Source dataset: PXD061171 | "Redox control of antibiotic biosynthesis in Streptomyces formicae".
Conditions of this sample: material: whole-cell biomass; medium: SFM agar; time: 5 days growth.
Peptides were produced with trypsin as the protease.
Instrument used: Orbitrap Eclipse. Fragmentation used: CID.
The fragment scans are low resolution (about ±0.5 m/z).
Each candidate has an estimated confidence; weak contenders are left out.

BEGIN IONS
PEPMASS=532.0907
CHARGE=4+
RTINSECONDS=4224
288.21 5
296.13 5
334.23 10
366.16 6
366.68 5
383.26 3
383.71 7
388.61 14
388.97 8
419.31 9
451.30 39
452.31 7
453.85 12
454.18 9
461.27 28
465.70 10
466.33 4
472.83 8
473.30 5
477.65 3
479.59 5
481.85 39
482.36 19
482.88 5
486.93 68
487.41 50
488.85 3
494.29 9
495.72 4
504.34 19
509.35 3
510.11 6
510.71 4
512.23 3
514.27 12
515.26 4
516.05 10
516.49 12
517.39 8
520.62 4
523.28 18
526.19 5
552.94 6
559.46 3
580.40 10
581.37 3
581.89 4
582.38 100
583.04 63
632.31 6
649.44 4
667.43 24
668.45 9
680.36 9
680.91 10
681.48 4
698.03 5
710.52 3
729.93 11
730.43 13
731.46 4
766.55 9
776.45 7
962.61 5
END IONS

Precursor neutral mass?
2124.334 Da, which is the difference m/z − 1.00728 multiplied by 4.

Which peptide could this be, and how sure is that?
1) (tmtpro)-DVLVK(tmtpro)PVVSEK(tmtpro) [very high]

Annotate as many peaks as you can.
{"451.30": "y1 +K(tmtpro)", "580.40": "y2 +E", "667.43": "y3 +S", "334.23": "y3^2", "766.55": "y4 +V", "962.61": "y6 +PV", "481.85": "y6^2", "698.03": "y7^2 +K(tmtpro)", "632.31": "b3 +(tmtpro)-DVL", "582.38": "b5^2 +VK(tmtpro)", "680.91": "b7^2 +PV", "730.43": "b8^2 +V", "649.44": "y3-H2O", "452.31": "y1 M+1", "581.37": "y2 M+1", "668.45": "y3 M+1"}